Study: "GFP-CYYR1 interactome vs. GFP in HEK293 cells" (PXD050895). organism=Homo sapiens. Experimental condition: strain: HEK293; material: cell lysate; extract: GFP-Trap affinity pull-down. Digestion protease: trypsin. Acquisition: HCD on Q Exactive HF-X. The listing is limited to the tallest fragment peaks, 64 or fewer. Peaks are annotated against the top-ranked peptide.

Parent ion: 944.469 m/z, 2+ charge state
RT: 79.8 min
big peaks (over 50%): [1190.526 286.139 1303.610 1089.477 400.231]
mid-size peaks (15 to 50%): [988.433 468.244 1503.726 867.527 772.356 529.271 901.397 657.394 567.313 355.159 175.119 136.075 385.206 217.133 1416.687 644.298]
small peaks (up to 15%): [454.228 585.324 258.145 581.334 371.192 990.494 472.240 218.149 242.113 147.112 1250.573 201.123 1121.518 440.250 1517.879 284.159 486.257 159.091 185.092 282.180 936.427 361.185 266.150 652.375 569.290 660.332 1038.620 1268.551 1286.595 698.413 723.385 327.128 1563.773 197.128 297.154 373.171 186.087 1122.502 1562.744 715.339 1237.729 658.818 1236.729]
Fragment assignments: 175.119 [y(1)] | 201.123 [int SL] | 258.145 [a(3)] | 286.139 [b(3)] | 355.159 [int EPQ] | 385.206 [b(4)] | 400.231 [y(3)] | 454.228 [b(5)-H2O] | 472.240 [b(5)] | 529.271 [y(4)] | 567.313 [b(6)-H2O] | 585.324 [b(6)] | 644.298 [y(5)] | 698.413 [b(7)] | 715.339 [y(6)] | 772.356 [y(7)] | 901.397 [y(8)] | 988.433 [y(9)] | 1089.477 [y(10)] | 1190.526 [y(11)] | 1286.595 [y(12)-NH3] | 1303.610 [y(12)] | 1416.687 [y(13)] | 1503.726 [y(14)]
Interpretation: DGLVSLLTTSEGADEPQR (0.99)
PTMs: none | Molecular formula: C78H130N22O32 | Share of listed intensity explained: 62% | Cleavages seen: 14 of 17 | From protein: Galactokinase (GALK1, P51570) | Protein positions: 70-87 | Protein's organism: Homo sapiens
Looks chimeric with: SPVSPLAAQGIPLPAQLTK [z=2] - 147.112 [y(1)] | 185.092 [b(2)] | 284.159 [b(3)] | 371.192 [b(4)] | 468.244 [b(5)] | 657.394 [y(6)] | 867.527 [y(8)] | 1236.729 [y(12)]